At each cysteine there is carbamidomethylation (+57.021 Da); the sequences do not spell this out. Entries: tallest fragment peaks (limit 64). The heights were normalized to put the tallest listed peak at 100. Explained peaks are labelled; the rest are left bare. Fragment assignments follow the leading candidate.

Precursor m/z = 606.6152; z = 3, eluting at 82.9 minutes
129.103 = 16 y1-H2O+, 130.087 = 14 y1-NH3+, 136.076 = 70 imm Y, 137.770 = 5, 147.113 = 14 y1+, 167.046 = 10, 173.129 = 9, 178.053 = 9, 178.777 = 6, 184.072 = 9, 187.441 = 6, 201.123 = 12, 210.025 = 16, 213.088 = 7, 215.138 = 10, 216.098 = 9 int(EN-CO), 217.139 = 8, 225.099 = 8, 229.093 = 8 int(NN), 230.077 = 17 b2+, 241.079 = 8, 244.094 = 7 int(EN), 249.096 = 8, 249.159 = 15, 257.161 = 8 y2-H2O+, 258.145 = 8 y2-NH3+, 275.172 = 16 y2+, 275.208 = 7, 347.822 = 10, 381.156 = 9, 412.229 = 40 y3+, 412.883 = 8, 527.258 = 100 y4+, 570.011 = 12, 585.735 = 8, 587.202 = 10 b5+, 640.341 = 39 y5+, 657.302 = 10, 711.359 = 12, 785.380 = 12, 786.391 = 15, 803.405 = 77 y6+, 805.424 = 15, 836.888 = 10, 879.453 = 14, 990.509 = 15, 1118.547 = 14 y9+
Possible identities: {"NDENNLESVYIN[Deamidated]HQK": "99%"}
PTMs: deamidation on N12
Calculated mass: 1816.8228 Da
Error: +0.5 ppm
Share of listed intensity explained: 61%
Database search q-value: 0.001
Organism: Helicobacter pylori

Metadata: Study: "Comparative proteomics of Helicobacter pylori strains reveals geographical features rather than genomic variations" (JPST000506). Proteins were digested with trypsin.